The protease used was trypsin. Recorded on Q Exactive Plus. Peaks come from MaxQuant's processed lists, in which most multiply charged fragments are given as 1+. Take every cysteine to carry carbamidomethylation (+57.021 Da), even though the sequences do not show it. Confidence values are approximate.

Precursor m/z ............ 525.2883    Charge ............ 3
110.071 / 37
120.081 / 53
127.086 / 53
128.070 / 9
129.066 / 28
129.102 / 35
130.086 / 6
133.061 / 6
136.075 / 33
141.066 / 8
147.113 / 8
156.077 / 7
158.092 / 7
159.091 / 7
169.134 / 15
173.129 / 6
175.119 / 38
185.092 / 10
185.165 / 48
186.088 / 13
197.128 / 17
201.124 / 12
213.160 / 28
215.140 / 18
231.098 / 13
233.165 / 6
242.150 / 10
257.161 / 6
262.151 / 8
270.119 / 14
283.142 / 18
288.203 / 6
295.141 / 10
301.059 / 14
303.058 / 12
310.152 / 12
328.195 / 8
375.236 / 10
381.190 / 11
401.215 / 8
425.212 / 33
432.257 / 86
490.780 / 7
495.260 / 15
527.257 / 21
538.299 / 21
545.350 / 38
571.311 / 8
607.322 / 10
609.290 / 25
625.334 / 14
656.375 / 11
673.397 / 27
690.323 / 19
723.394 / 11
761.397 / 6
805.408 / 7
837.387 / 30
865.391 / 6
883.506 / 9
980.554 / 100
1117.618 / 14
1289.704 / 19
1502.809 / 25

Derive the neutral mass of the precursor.
That works out to 1572.843 Da: (m/z − 1.00728) × 3.

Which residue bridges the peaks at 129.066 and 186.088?
Gap 57.022: glycine (G), residue mass 57.021.

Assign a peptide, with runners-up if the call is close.
AGGVTAHPYGLYLVR, 99%

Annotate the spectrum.
110.07 [imm(H)], 129.07 [b2], 136.08 [imm(Y)], 158.09 [a3], 175.12 [y1], 186.09 [b3], 257.16 [y2-17], 310.15 [internal-TAH], 490.78 [y8(2+)], 723.39 [y13(2+)], 883.51 [y7], 980.55 [y8], 1117.62 [y9], 1289.70 [y11], 1502.81 [y14]

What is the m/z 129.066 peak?
Identity of m/z 129.066: b2 - the first 2 residues (AG), charge 1+.